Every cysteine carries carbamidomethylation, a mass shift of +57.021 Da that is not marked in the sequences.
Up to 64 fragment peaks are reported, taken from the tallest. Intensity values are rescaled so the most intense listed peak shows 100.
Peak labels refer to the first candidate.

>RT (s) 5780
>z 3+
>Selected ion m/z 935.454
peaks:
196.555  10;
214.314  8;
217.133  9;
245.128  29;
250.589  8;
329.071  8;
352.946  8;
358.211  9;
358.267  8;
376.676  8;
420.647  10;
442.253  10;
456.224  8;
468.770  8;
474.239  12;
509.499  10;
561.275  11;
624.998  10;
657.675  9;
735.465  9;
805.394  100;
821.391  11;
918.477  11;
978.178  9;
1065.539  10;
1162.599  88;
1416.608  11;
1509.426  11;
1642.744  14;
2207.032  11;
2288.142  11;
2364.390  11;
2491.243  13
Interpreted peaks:
m/z 217.133: int PF-CO
m/z 245.128: int PF
m/z 358.211: int PFI
m/z 474.239: y5+
m/z 561.275: y6+
m/z 805.394: y8+
m/z 821.391: b9+
m/z 918.477: y9+
m/z 1065.539: y10+
m/z 1162.599: y11+
m/z 1642.744: b18+
Proposed peptide: AGPSGLNSHPSASSYSAAPFIPFSGGGQR (highly likely)
Modified residues: none | Theoretical neutral mass: 2803.3314 Da | Matched intensity: 59% | From protein: ASPSCR1 tether for SLC2A4, UBX domain containing (aspscr1, A0A671TLF3) | Position in protein: 278-306 | Species: Sparus aurata | Observed mass: 2803.340 Da

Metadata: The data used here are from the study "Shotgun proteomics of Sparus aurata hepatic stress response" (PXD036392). Derived from Sparus aurata. Conditions of this sample: material: liver; trial: overcrowding; time: 54 days. Cleavage enzyme: trypsin. Measured on Q Exactive.